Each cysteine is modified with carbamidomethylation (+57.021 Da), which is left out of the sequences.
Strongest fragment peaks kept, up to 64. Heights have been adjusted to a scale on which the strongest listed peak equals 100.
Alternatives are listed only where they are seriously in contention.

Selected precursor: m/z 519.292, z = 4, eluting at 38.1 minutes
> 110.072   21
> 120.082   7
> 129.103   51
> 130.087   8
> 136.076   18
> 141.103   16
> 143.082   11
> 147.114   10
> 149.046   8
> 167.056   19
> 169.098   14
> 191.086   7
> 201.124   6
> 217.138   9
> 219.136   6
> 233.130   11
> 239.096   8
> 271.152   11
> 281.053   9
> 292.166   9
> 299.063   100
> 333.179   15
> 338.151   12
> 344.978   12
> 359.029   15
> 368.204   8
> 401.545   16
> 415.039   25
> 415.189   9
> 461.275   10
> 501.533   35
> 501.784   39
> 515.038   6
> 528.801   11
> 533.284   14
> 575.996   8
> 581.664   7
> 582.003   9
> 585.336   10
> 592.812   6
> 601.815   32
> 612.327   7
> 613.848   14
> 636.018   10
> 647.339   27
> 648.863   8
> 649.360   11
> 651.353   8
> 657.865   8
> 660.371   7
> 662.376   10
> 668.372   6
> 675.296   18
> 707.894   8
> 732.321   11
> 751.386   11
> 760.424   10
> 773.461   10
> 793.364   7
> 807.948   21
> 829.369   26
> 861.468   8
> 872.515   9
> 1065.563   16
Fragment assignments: {"129.103": "y1-18", "501.784": "y18^4+ 13C", "501.533": "y18^4+", "601.815": "y11^2+", "647.339": "y6", "110.072": "imm. H", "807.948": "y15^2+", "136.076": "imm. Y", "141.103": "a2", "401.545": "y11^3+", "1065.563": "y10", "333.179": "y3", "533.284": "y10^2+", "169.098": "b2", "649.360": "b12-17^2+", "461.275": "y4", "760.424": "y7", "773.461": "b7", "147.114": "y1", "636.018": "y17^3+", "582.003": "y16^3+ 13C", "861.468": "y8", "648.863": "b12-18^2+", "651.353": "y12^2+", "707.894": "y13^2+", "657.865": "b12^2+", "130.087": "y1-17", "120.082": "imm. F", "660.371": "b6", "581.664": "y16^3+", "668.372": "y18^3+", "592.812": "y11-18^2+", "515.038": "precursor-17^4+"}
Rank 1: APYKTVIVHGFTLGEKGEK
ID confidence: almost certain
Competing matches: none close
Molecular formula: C96H152N24O27; Share of listed intensity explained: 53%; Cleavages seen: 14 of 18; From protein: Isoleucine--tRNA ligase, mitochondrial (IARS2, Q9NSE4); Order taken from the database: T5-V6, G10-F11, G14-E15, G17-E18

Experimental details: Sample origin: Homo sapiens. Proteins were digested with trypsin. Fragmentation: HCD.